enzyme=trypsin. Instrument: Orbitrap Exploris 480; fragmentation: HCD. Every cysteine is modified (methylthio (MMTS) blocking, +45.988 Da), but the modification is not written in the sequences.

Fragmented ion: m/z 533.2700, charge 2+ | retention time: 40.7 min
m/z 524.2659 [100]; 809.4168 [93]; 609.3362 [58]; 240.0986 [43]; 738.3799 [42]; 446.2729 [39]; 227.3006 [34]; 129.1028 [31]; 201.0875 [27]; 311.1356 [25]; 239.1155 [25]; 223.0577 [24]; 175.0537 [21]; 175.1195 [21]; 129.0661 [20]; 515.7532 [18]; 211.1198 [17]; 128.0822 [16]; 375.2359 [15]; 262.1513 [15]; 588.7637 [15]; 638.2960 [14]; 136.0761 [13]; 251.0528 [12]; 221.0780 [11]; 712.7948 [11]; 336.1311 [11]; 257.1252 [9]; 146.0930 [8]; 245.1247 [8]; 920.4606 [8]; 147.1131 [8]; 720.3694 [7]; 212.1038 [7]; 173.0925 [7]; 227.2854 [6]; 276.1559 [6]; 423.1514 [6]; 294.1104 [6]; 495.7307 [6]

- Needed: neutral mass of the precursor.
  1064.525 Da, obtained as 2 × (m/z − 1.00728).

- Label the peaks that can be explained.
  524.2659 -> prec-H2O++; 809.4168 -> y7; 609.3362 -> y5; 240.0986 -> b2-NH3; 738.3799 -> y6; 446.2729 -> y4; 201.0875 -> internal AE; 311.1356 -> b3-NH3; 239.1155 -> b2-H2O; 175.1195 -> y1; 375.2359 -> y3; 262.1513 -> y2; 136.0761 -> immonium Y; 257.1252 -> b2; 245.1247 -> y2-NH3; 720.3694 -> y6-H2O; 173.0925 -> internal AE-CO

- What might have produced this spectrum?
  QQAEYALSR
Conf.: confident, 99%

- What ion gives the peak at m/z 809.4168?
  mz=809.4168; ion=y7; description=the last 7 residues (AEYALSR), charge 1+

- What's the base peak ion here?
  m/z 524.2659 is labelled prec-H2O++, which refers to the whole peptide after loss of water.

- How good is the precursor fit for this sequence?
  The error is +0.4 ppm, given a calculated m/z of 533.2698.

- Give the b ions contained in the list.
  b2.